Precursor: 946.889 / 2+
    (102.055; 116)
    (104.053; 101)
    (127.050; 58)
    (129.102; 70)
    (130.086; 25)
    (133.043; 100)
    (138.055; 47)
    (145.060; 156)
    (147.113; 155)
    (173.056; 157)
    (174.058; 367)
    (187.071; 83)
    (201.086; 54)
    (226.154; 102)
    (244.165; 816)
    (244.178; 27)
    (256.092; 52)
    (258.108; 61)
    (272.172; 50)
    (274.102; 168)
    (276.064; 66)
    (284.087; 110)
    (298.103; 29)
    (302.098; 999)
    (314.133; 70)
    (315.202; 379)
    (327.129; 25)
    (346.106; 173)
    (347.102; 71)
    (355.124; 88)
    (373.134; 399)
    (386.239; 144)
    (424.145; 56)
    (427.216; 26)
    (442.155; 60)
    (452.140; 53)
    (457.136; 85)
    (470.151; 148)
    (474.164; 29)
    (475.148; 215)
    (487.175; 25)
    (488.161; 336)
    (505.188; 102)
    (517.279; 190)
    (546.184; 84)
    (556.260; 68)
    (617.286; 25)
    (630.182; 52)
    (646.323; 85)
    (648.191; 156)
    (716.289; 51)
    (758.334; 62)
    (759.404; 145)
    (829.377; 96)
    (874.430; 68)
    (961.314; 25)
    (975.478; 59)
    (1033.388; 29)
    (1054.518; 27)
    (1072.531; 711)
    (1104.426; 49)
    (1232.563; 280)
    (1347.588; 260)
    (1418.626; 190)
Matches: {"[Carbamyl]-MNGEADC[Carbamidomethyl]PTDLEMAAPK": "90%"}
Theoretical neutral mass: 1891.7750 Da; Share of listed intensity explained: 52%; Bond coverage: 13 of 16; Species: Homo sapiens; Measured neutral mass: 1891.763 Da; Order not shown by the fragments: M1-E4
Fragment ions: [(102.055, "E immonium"), (104.053, "M immonium"), (129.102, "y1-H2O+"), (130.086, "y1-NH3+"), (133.043, "C(cam) immonium"), (147.113, "y1+"), (226.154, "y2-H2O+"), (244.165, "y2+"), (258.108, "internal GEA"), (314.133, "internal PTD"), (315.202, "y3+"), (347.102, "internal ADC[Carbamidomethyl]"), (373.134, "internal GEAD"), (386.239, "y4+"), (427.216, "internal PTDL"), (474.164, "internal DC[Carbamidomethyl]PT"), (517.279, "y5+"), (556.260, "internal PTDLE"), (646.323, "y6+"), (759.404, "y7+"), (874.430, "y8+"), (975.478, "y9+"), (1054.518, "y10-H2O+"), (1072.531, "y10+"), (1232.563, "y11+"), (1347.588, "y12+"), (1418.626, "y13+")]

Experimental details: Organism of origin: Homo sapiens. Sample details: method: strong cation exchange fractionation; extract: strong cation exchange peptide fraction; fraction: SCX fraction 2. For digestion, trypsin was used. Fragmentation by HCD.